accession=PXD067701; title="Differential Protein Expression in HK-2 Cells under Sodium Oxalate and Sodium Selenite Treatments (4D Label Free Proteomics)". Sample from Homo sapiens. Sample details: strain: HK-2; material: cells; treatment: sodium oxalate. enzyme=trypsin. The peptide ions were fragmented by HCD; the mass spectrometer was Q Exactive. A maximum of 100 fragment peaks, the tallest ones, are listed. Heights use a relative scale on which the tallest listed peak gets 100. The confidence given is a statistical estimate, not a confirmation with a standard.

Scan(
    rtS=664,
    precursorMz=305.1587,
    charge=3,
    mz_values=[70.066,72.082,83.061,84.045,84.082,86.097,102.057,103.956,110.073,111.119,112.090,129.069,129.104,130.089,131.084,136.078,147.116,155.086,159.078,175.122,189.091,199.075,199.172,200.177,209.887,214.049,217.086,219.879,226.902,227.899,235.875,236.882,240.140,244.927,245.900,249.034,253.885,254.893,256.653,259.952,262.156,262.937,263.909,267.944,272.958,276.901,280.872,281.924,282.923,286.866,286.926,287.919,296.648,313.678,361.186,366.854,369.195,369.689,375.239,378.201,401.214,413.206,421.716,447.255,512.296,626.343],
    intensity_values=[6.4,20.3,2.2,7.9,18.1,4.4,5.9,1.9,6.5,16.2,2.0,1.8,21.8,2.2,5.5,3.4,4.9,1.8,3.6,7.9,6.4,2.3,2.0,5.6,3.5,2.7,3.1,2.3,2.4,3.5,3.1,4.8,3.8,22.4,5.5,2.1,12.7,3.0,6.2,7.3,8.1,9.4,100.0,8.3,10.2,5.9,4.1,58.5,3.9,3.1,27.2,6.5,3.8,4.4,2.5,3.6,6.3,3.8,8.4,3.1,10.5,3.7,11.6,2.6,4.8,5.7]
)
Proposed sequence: ATDNSHLR (about even, 40%); else another sequence or form (about even, 60%)
Neutral mass: 912.454 Da
Peaks accounted for:
  86.097 immonium L/I
  110.073 immonium H
  112.090 immonium R-NH3
  155.086 b_2-H2O
  175.122 y_1
  256.653 y_4++
  313.678 y_5++
  413.206 y_7-NH3++
  421.716 y_7++
  512.296 y_4
  626.343 y_5